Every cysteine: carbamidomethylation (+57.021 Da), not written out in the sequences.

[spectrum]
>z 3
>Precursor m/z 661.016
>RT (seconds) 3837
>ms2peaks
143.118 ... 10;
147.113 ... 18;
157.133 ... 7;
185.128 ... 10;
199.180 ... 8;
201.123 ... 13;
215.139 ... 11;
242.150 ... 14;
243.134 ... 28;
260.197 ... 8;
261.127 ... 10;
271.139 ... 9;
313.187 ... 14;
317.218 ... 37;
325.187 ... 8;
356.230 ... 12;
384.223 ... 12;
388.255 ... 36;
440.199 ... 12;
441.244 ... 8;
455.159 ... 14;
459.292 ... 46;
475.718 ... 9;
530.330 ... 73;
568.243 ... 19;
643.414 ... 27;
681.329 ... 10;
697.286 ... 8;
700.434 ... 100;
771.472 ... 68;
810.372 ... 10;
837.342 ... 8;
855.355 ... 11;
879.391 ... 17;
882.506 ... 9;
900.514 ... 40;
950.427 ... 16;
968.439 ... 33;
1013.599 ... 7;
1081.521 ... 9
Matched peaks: 147.113 is y1 | 157.133 is int. AL-CO | 185.128 is int. AL | 201.123 is b2 | 215.139 is int. LE-CO | 242.150 is int. AGL | 243.134 is int. LE | 260.197 is y2 | 261.127 is int. M(ox)L | 271.139 is int. AAAG | 313.187 is int. AGLA | 317.218 is y3 | 388.255 is y4 | 455.159 is int. SGYM(ox) | 459.292 is y5 | 530.330 is y6 | 568.243 is b5 | 643.414 is y7 | 681.329 is b6 | 700.434 is y8 | 771.472 is y9 | 810.372 is b7 | 879.391 is b8-H2O | 882.506 is y10-H2O | 900.514 is y10 | 950.427 is b9-H2O | 968.439 is b9 | 1013.599 is y11 | 1081.521 is b10
Possible identities:
#1 ISGYM(ox)LESALEAGLAAAGLK 0.99
PTMs: oxidation on M5
Chemical formula: C87H145N21O29S
Monoisotopic mass: 1980.0238 Da
Share of listed intensity explained: 87%
Cleavages seen: 15 of 19
Taxon: Aliivibrio salmonicida
Order not fixed by the main ion series: I1-S2, G3-M5, S8-A9

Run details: The sample comes from Aliivibrio salmonicida LFI1238. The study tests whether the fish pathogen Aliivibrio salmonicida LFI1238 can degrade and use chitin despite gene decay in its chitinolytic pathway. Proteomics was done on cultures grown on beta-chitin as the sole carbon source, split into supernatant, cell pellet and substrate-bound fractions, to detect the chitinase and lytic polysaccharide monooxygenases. Experimental condition: strain: LFI1238; medium: minimal medium with 1% beta-chitin as sole carbon source; time: mid-exponential phase. Protease used: trypsin. Spectra from Q Exactive, fragmentation method HCD.